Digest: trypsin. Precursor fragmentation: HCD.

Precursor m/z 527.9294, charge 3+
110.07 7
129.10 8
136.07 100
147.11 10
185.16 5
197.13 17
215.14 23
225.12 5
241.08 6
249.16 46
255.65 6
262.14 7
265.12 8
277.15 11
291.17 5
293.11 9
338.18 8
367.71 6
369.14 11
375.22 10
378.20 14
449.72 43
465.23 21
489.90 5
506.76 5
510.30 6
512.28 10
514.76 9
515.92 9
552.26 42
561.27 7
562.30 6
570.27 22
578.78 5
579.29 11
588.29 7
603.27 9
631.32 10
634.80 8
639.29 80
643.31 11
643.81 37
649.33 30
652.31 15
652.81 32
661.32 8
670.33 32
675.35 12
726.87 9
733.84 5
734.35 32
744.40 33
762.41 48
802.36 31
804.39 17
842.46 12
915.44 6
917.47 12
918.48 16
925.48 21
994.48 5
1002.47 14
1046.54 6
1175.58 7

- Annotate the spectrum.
  y(1) +K = 147.11, y(3) +GS = 291.17, y(4) +S = 378.20, y(5) +S = 465.23, y(6) +S = 552.26, y(7) +S = 639.29, y(8) +Y = 802.36, y(9) +L = 915.44, y(10) +S = 1002.47, y(11)²⁺ +H = 570.27, y(13)²⁺ +SL = 670.33, y(14)²⁺ +L = 726.87, y(1)-H2O = 129.10, y(11)-H2O²⁺ = 561.27, y(13)-H2O²⁺ = 661.32, b(2)-H2O = 225.12, b(5)-H2O = 562.30, b(6)-H2O = 649.33, b(7)-H2O = 762.41, b(8)-H2O = 925.48, b(9)-H2O²⁺ = 506.76, a(2) = 215.14, int. LY-CO = 249.16, int. LY = 277.15, int. SLH = 338.18, H immonium = 110.07, Y immonium = 136.07

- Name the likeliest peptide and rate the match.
  ELSLHSLYSSSSGSK, probability 0.99

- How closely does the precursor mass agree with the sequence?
  The calculated m/z equals 527.9300; accordingly, the error equals -1.2 ppm.

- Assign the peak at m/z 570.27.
  The ion y(11)²⁺ gives the peak at m/z 570.27; it corresponds to the last 11 residues (HSLYSSSSGSK), charge 2+.

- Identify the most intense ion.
  At m/z 136.07: Y immonium, corresponding to the immonium ion of tyrosine.

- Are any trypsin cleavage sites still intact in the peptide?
  It has none.